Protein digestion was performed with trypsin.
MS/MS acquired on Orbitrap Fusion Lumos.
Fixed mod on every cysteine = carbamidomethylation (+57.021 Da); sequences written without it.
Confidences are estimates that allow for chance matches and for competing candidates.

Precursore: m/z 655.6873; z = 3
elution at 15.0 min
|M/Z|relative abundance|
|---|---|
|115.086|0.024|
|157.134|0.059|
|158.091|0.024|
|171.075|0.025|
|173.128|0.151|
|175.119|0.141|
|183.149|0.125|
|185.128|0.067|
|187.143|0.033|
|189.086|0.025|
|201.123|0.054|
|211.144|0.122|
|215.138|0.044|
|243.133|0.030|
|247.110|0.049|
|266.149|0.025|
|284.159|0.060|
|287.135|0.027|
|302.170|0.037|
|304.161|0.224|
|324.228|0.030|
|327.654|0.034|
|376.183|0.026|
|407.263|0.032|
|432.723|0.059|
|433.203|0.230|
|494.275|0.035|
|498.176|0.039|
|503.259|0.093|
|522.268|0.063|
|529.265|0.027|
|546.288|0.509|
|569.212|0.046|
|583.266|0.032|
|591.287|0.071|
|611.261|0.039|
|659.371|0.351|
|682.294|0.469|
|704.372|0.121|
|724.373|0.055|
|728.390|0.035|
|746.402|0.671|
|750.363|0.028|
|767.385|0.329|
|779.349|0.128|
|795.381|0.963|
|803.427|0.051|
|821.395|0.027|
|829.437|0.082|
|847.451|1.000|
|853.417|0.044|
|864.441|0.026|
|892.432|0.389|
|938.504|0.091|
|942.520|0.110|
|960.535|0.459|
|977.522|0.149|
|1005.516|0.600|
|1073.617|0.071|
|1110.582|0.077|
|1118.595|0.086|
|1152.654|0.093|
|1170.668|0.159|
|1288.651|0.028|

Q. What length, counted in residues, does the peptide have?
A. Its length is 17 residues.

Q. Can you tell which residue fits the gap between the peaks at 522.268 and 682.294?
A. The gap is 160.026, which matches cysteine (C) with carbamidomethylation, residue mass 160.031.

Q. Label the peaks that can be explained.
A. 157.134 is a2; 158.091 is y1-NH3; 171.075 is internal TS-H2O; 173.128 is internal SL-CO; 175.119 is y1; 183.149 is internal IP-CO; 185.128 is b2; 187.143 is internal LT-CO; 189.086 is internal TS; 201.123 is internal SL; 211.144 is internal IP; 215.138 is internal LT; 243.133 is internal LE; 284.159 is internal LTS-H2O; 287.135 is y2-NH3; 302.170 is internal LTS; 304.161 is y2; 324.228 is internal IPL; 433.203 is y3; 498.176 is internal AEHC; 503.259 is b9^2; 522.268 is b5; 529.265 is y4-NH3; 546.288 is y4; 659.371 is y5; 682.294 is b6; 728.390 is y6-H2O; 746.402 is y6; 767.385 is a7; 795.381 is b7; 829.437 is y7-H2O; 847.451 is y7; 864.441 is a8; 892.432 is b8; 942.520 is y8-H2O; 960.535 is y8; 977.522 is a9; 1005.516 is b9; 1073.617 is y9; 1118.595 is b10; 1152.654 is y10-H2O; 1170.668 is y10

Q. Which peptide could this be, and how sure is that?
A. IAAEHCIPLLTSLLEER - 99%